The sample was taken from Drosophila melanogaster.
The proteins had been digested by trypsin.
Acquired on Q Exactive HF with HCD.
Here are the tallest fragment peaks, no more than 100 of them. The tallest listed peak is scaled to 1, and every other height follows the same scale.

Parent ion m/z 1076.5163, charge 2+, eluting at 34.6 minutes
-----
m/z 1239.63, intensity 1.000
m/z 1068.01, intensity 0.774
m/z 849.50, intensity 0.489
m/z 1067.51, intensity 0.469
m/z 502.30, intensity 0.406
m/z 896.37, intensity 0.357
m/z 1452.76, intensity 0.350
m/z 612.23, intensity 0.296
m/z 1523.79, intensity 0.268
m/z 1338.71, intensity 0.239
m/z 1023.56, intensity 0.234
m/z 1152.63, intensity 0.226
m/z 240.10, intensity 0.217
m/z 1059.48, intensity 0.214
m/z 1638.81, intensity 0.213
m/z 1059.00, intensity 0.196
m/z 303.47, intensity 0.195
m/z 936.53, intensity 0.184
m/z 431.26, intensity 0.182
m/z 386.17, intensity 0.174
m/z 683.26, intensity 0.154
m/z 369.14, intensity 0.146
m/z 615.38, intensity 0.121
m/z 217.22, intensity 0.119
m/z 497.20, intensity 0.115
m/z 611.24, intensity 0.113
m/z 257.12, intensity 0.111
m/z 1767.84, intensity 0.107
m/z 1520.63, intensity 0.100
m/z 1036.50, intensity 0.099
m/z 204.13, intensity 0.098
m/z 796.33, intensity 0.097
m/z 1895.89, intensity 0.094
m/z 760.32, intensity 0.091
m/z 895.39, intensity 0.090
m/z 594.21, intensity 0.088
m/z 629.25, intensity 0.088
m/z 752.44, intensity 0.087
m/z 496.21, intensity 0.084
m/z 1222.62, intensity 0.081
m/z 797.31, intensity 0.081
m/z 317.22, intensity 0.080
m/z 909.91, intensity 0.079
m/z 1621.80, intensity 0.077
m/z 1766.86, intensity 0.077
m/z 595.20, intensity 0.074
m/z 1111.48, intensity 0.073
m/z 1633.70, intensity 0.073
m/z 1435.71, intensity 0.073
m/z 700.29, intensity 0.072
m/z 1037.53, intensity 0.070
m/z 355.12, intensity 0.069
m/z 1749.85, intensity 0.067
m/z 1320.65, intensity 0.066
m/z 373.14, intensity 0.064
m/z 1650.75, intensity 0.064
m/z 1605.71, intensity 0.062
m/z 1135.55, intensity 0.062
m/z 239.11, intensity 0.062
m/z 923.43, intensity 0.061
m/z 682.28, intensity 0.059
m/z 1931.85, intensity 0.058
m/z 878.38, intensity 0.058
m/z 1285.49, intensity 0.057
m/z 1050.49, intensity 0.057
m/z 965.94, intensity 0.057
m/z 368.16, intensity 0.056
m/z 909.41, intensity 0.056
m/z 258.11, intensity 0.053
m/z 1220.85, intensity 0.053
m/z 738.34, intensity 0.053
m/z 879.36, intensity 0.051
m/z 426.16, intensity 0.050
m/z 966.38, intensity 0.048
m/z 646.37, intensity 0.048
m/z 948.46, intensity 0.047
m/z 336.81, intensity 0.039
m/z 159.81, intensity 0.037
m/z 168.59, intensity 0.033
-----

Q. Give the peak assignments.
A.
- 1239.63: y12
- 1068.01: precursor-NH3^2
- 849.50: y8
- 1067.51: precursor-H2O^2
- 502.30: y5
- 896.37: b8-NH3
- 1452.76: y14
- 612.23: b5-NH3
- 1523.79: y15
- 1338.71: y13
- 1023.56: y10
- 240.10: b2-NH3
- 1638.81: y16
- 936.53: y9
- 431.26: y4
- 386.17: b3
- 683.26: b6-NH3
- 369.14: b3-NH3
- 615.38: y6
- 497.20: b4-NH3
- 611.24: b5-H2O
- 257.12: b2
- 1520.63: b14-NH3
- 204.13: y2
- 796.33: b7-H2O
- 1895.89: y18
- 760.32: b14-H2O^2
- 895.39: b8-H2O
- 629.25: b5
- 752.44: y7
- 496.21: b4-H2O
- 1222.62: y12-NH3
- 797.31: b7-NH3
- 317.22: y3
- 909.91: b17-NH3^2
- 1621.80: y16-NH3
- 1766.86: y17
- 1111.48: b10-H2O
- 1633.70: b15-NH3
- 1435.71: y14-NH3
- 700.29: b6
- 355.12: internal EQD-H2O
- 1749.85: y17-NH3
- 373.14: internal EQD
- 1650.75: b15
- 239.11: b2-H2O
- 682.28: b6-H2O
- 1931.85: b18-NH3
- 965.94: b18-H2O^2
- 368.16: b3-H2O
- 909.41: b17-H2O^2
- 258.11: internal QE
- 646.37: internal PHIANI
- 948.46: y18^2

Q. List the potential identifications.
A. QQEQDANVSESSPHIANIGK, probability 0.99

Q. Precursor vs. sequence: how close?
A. We calculate m/z 1076.5169, so the error is -0.6 ppm.

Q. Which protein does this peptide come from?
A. F-actin-capping protein subunit beta (cpb, P48603), residues 196 to 215.

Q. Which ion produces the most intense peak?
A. You are looking at y12 at m/z 1239.63, which corresponds to the last 12 residues (SESSPHIANIGK), charge 1+.

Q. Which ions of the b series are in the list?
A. b2, b3, b5, b6 and b15.